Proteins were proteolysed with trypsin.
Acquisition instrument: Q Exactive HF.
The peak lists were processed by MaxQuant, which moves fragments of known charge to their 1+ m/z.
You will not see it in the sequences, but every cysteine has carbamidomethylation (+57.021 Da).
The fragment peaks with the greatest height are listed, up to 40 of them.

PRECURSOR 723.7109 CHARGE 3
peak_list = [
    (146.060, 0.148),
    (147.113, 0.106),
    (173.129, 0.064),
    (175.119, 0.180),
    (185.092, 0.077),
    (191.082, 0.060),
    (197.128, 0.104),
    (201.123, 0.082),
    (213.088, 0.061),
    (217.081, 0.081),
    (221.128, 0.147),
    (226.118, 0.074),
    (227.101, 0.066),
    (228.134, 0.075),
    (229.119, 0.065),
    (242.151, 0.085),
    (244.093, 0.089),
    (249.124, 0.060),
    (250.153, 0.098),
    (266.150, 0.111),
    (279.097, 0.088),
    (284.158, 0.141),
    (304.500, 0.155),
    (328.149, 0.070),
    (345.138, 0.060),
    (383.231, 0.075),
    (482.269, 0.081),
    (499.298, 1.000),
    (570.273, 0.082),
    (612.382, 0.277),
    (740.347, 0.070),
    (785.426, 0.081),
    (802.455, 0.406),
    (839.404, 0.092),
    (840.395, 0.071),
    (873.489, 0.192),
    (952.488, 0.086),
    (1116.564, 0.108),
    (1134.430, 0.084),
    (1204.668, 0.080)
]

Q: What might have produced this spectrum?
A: VPSVPETELTDQAW[+3.9949]LPAGVR
Confidence: fairly high, 90%

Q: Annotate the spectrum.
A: 499.298 y5 | 802.455 y7 | 612.382 y6 | 873.489 y8 | 175.119 y1 | 284.158 b3 | 266.150 b3-H2O | 1116.564 y10 | 197.128 b2 | 250.153 y5²⁺ | 839.404 b8 | 244.093 int(DQ) | 952.488 b9 | 570.273 int(PETEL) | 785.426 y7-NH3 | 217.081 int(TD) | 482.269 y5-NH3 | 185.092 int(PS) | 228.134 int(AGV) | 383.231 b4 | 226.118 int(PAG) | 328.149 int(PET) | 227.101 int(PE) | 345.138 int(TDQ)

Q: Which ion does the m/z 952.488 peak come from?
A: Peak m/z 952.488 -> b9: the first 9 residues (VPSVPETEL), charge 1+.

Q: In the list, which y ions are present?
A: y1, y5, y6, y7, y8 and y10.